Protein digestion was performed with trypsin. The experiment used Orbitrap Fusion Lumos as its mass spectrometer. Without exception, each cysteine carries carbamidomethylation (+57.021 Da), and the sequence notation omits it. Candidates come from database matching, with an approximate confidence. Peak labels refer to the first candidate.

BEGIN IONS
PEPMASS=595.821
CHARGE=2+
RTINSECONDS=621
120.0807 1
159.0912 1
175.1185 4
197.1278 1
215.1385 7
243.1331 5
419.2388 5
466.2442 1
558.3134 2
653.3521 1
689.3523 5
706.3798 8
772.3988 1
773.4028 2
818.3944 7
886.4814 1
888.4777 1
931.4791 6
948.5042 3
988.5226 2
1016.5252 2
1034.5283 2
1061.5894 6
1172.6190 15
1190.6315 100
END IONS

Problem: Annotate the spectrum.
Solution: 120.0807 imm F | 175.1185 y1 | 215.1385 a2 | 243.1331 b2 | 419.2388 y3 | 466.2442 y7-NH3^2 | 558.3134 y4-NH3 | 689.3523 y5-NH3 | 706.3798 y5 | 772.3988 b6 | 818.3944 y6-NH3 | 931.4791 y7-NH3 | 948.5042 y7 | 988.5226 a8 | 1016.5252 b8 | 1061.5894 y8 | 1190.6315 precursor

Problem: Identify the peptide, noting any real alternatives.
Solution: ELLEMRPFR
Probability: 99%

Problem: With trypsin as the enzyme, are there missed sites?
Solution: No site was missed.

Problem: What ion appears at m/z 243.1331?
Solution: For m/z 243.1331, the assignment is b2: the first 2 residues (EL), charge 1+.

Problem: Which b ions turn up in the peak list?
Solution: b2, b6 and b8.